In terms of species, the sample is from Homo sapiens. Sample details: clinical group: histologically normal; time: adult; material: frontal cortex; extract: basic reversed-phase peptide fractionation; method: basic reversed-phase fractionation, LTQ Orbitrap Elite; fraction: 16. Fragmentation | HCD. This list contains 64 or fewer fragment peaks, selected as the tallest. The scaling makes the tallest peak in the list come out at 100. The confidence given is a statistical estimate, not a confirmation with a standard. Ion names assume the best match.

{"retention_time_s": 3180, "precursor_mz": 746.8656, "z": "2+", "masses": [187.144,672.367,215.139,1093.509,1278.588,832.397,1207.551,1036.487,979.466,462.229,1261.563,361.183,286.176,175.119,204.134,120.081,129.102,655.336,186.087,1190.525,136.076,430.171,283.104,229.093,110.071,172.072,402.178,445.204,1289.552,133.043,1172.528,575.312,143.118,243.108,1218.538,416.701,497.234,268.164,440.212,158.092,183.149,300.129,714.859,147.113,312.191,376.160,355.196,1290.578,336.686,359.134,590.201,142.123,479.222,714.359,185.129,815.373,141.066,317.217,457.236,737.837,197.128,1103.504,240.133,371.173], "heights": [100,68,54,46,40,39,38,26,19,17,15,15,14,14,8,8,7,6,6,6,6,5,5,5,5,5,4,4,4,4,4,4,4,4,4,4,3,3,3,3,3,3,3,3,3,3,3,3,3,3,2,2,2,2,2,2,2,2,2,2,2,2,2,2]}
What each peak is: y1+ +R (175.119); y3+ +GE (361.183); y4+ +T (462.229); y5+ +I (575.312); y6+ +P (672.367); y7+ +C[Carbamidomethyl] (832.397); y7++ (416.701); y8+ +F (979.466); y9+ +G (1036.487); y10+ +G (1093.509); y11+ +N (1207.551); y12+ +A (1278.588); b2+ +TL (215.139); b3+ +A (286.176); b5+ +NG (457.236); y1-NH3+ (158.092); y4-NH3+ (445.204); y6-NH3+ (655.336); y7-NH3+ (815.373); y11-NH3+ (1190.525); y12-NH3+ (1261.563); b2-H2O+ (197.128); b3-H2O+ (268.164); b5-NH3+ (440.212); b6-NH3+ (497.234); a2+ (187.144); internal-NG (172.072); internal-LA (185.129); internal-AN (186.087); internal-NGG (229.093); internal-ANG (243.108); internal-ANGG (300.129); internal-PIT (312.191); internal-C[Carbamidomethyl]PI (371.173); internal-NGGF (376.160); immonium F (120.081); immonium C(cam) (133.043)
Interpretation: TLANGGFC[Carbamidomethyl]PITGER, 99%
Monoisotopic mass: 1491.7140 Da
Precursor mass error: +1.8 ppm
Taxon: Homo sapiens